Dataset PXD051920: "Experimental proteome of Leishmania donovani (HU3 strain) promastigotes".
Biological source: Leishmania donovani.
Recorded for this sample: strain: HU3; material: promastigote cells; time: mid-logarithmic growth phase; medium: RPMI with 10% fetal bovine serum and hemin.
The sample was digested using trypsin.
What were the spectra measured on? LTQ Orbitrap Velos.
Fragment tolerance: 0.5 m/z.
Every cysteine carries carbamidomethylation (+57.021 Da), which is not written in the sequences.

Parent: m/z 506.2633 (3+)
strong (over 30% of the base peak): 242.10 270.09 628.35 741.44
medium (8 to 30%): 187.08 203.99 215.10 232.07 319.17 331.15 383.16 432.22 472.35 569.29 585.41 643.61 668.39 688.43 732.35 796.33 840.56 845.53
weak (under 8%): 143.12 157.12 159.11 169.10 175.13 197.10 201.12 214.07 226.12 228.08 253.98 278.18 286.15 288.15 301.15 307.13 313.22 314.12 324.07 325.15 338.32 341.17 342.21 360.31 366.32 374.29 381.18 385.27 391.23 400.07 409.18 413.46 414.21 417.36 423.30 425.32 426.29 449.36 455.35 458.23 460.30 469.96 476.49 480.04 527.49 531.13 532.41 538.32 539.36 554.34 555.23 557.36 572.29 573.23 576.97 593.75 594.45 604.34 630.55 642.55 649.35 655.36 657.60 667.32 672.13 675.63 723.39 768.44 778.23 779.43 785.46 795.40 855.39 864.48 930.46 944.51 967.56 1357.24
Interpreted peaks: 175.13 is y(1) +R, 319.17 is y(3) +GS, 432.22 is y(4) +L, 569.29 is y(5) +H, 732.35 is y(6) +Y, 845.53 is y(7) +L, 944.51 is y(8) +V, 643.61 is y(11)^2 +VNQ, 232.07 is b(2) +CA, 331.15 is b(3) +V, 573.23 is b(5) +NQ, 785.46 is b(7) +VL, 628.35 is b(11)^2, 157.12 is y(1)-H2O, 301.15 is y(3)-H2O, 214.07 is b(2)-H2O, 555.23 is b(5)-H2O, 930.46 is b(8)-H2O, 203.99 is a(2)
Candidates, best first:
1. CAVNQVLYHLGSR, probability 0.99
Modified residues: only the fixed ones
Theoretical neutral mass: 1515.7616 Da
Error: +4.2 ppm
Precursor neutral mass: 1515.768 Da
Residues whose order the peaks leave open: C1-A2, N4-Q5